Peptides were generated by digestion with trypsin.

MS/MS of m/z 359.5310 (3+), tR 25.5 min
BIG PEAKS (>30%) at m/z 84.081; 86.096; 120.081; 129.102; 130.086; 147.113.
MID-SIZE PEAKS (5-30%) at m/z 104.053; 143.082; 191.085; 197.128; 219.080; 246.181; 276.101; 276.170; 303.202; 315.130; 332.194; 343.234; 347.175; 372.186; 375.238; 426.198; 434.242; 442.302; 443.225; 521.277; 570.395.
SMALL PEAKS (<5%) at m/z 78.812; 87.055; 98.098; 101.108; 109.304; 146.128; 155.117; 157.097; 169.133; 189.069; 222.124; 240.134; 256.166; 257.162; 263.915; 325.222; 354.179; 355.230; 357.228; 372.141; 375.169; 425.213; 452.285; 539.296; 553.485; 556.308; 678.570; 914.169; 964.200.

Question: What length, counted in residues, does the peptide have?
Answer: Its length is 10 residues.

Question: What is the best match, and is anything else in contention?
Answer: KQDALSMGVK, probability 0.99

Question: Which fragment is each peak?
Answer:
  147.113 y(1) +K
  246.181 y(2) +V
  303.202 y(3) +G
  434.242 y(4) +M
  521.277 y(5) +S
  257.162 b(2) +KQ
  372.186 b(3) +D
  443.225 b(4) +A
  556.308 b(5) +L
  129.102 y(1)-H2O
  130.086 y(1)-NH3
  240.134 b(2)-NH3
  120.081 b(2)-H2O²⁺
  354.179 b(3)-H2O
  425.213 b(4)-H2O
  426.198 b(4)-NH3
  101.108 a(1)
  157.097 int GV
  189.069 int MG
  191.085 int SM-CO
  219.080 int SM
  276.101 int SMG
  315.130 int QDA
  375.169 int SMGV
  84.081 imm K-NH3
  86.096 imm L/I
  104.053 imm M

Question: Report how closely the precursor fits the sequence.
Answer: Error in ppm: +1.5 (calculated m/z 359.5305).

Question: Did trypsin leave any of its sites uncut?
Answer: 1, C-terminal to K1.

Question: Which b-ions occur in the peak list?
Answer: b2, b3, b4 and b5.

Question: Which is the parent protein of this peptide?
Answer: NAD(P)-dependent alcohol dehydrogenase (RGC53_05255, A0AAW8XFK5, Helicobacter pylori), residues 215 to 224 (not unique: other genes encoding it, 28).